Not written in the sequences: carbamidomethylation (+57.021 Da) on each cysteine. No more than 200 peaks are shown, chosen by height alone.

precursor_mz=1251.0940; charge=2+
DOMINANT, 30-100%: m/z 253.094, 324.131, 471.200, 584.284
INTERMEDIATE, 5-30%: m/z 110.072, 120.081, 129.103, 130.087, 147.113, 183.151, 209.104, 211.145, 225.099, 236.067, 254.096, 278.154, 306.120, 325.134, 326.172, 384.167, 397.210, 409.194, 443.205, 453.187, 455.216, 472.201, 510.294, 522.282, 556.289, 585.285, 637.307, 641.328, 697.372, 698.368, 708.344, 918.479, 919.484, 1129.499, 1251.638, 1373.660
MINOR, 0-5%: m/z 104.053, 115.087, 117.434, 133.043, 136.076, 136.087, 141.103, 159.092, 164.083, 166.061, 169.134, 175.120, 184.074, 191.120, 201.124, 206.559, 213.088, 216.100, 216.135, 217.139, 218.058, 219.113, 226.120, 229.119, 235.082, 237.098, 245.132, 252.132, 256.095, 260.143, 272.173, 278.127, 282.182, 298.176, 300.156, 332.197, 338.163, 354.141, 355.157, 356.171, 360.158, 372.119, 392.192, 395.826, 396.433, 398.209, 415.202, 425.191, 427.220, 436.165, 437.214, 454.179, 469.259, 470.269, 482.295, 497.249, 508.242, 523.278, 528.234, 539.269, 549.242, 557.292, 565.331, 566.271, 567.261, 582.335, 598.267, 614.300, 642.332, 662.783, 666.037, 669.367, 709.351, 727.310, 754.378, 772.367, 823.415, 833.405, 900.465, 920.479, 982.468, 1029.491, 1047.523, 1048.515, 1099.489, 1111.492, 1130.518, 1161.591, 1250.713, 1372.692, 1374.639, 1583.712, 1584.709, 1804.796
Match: DHAFILGCTNPDLEPLADLMMK (firm, 99%)
Modifications: only the fixed ones
Chemical formula: C109H173N27O34S3
Share of listed intensity explained: 81%
Protein: Isocitrate lyase (acu-3, P28299)
Position in protein: 269-290
Protein's organism: Neurospora crassa
Neutral mass: 2500.173 Da
Assignments: y1 at 147.11, y2 at 278.15, y3 at 409.19, y4 at 522.28, y5 at 637.31, y6 at 708.34, y8 at 918.48, y9 at 1047.52, y12 at 1372.69, b2 at 253.09, b3 at 324.13, b4 at 471.20, b5 at 584.28, b6 at 697.37, b14 at 1583.71, y1-H2O at 129.10, y1-NH3 at 130.09, y2-H2O at 260.14, y8-H2O at 900.47, b2-H2O at 235.08, b3-H2O at 306.12, b4-H2O at 453.19, b5-H2O at 566.27, b10-H2O at 1111.49, b12-NH3++ at 662.78, a2 at 225.10, a4 at 443.21, a5 at 556.29, int. PL-CO at 183.15, int. AF-CO at 191.12, int. DL-CO at 201.12, int. HA at 209.10, int. PL at 211.15, int. PD at 213.09, int. TN at 216.10, int. LM-CO at 217.14, int. GC at 218.06, int. AF at 219.11, int. DL at 229.12, int. LM at 245.13, int. PLA at 282.18, int. LAD at 300.16, int. PDL at 326.17, int. AFI at 332.20, int. HAF at 356.17, int. DLM at 360.16, int. PLAD at 397.21, int. PDLE at 455.22, int. HAFI at 469.26, int. PLADL at 510.29, imm M at 104.05, imm H at 110.07, imm F at 120.08, imm C(cam) at 133.04, b2 13C at 254.10, b3 13C at 325.13, b4 13C at 472.20, a5 13C at 557.29, b5 13C at 585.29, y6 13C at 709.35, y8 13C at 919.48, y8 13C2 at 920.48, b14 13C at 1584.71

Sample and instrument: Sample organism: Neurospora crassa. Recorded for this sample: strain: FGSC 2489; genotype: wild type; medium: Vogel's salts, pre-grown on 2% sucrose; treatment: cellobiose; dose: 0.5%; time: 2 minute. Digested with trypsin. The instrument was Q Exactive.